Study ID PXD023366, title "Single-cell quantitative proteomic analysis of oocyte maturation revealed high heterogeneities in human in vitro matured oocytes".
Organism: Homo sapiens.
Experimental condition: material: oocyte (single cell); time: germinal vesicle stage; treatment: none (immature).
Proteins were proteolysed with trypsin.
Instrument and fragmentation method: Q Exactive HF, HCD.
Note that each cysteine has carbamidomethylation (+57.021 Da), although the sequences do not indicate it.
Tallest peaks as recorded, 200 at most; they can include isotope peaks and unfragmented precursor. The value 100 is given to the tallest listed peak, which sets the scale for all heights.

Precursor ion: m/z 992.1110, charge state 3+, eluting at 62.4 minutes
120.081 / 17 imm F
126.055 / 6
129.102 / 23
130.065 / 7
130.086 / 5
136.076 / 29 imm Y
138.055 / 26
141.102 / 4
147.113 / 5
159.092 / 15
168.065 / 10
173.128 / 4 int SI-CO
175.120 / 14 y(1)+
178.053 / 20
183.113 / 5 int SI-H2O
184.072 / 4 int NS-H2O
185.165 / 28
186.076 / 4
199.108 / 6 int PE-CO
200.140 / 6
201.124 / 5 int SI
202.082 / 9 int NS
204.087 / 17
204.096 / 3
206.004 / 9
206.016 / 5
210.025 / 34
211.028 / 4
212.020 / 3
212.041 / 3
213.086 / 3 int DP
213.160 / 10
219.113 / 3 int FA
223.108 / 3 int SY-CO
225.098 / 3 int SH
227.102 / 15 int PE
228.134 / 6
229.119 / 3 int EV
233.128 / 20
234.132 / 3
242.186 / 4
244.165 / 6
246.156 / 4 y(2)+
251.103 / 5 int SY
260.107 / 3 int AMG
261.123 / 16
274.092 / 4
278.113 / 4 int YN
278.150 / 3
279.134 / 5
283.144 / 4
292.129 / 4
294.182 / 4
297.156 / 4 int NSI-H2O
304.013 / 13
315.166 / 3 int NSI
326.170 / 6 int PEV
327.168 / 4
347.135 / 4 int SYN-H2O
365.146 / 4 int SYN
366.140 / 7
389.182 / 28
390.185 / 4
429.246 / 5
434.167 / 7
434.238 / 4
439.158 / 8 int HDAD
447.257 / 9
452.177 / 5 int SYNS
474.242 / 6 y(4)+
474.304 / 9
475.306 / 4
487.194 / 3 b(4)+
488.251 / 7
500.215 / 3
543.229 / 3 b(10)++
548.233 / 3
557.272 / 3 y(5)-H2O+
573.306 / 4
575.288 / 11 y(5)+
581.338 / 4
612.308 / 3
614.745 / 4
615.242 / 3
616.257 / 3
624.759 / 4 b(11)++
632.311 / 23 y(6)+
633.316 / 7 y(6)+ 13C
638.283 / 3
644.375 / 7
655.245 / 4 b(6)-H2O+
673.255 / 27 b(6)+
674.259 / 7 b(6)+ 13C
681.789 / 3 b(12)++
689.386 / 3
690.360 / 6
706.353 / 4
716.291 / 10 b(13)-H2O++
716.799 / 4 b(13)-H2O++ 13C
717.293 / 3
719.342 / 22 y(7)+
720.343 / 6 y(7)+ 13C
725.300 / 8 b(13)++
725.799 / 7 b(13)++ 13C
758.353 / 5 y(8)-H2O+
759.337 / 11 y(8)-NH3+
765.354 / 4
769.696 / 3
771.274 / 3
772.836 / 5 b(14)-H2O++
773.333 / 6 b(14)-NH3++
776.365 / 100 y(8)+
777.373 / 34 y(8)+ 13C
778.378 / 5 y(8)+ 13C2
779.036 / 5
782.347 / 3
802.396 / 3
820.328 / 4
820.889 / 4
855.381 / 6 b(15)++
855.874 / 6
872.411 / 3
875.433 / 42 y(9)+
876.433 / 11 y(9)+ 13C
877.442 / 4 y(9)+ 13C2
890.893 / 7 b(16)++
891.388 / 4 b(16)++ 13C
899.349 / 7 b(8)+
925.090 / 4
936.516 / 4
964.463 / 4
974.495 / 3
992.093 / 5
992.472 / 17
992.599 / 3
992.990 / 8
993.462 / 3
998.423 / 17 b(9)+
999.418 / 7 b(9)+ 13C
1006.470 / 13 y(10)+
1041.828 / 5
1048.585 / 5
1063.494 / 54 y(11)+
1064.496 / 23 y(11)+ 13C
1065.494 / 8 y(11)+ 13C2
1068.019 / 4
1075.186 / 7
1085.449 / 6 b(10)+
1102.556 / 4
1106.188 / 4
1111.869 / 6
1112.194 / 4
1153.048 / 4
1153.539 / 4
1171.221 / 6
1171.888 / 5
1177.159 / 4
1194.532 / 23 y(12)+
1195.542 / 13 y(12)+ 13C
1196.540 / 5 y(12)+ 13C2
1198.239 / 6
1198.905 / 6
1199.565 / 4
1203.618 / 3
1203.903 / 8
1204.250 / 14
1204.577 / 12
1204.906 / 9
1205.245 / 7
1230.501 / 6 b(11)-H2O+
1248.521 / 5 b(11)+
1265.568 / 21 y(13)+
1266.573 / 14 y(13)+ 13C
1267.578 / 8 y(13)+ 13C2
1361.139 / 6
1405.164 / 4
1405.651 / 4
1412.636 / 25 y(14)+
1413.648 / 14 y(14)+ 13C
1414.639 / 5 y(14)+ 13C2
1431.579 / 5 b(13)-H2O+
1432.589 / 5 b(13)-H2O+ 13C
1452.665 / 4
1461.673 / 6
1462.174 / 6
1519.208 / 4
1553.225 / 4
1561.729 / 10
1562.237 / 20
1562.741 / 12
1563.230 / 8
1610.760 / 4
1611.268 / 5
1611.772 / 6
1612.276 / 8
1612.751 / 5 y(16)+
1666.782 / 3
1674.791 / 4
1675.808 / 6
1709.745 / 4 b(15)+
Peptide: FSHDADPEVSYNSIFAMGMVGSGTNNAR, probability 99%
Modifications: none
Monoisotopic mass: 2973.3022 Da
Mass error: +3.0 ppm
Cleavages seen: 21 of 27
Protein match: 26S proteasome non-ATPase regulatory subunit 2 (PSMD2, Q13200)
Organism: Homo sapiens
Neutral mass: 2973.311 Da
Residues the ladder does not order: F1-D4, A5-D6, P7-E8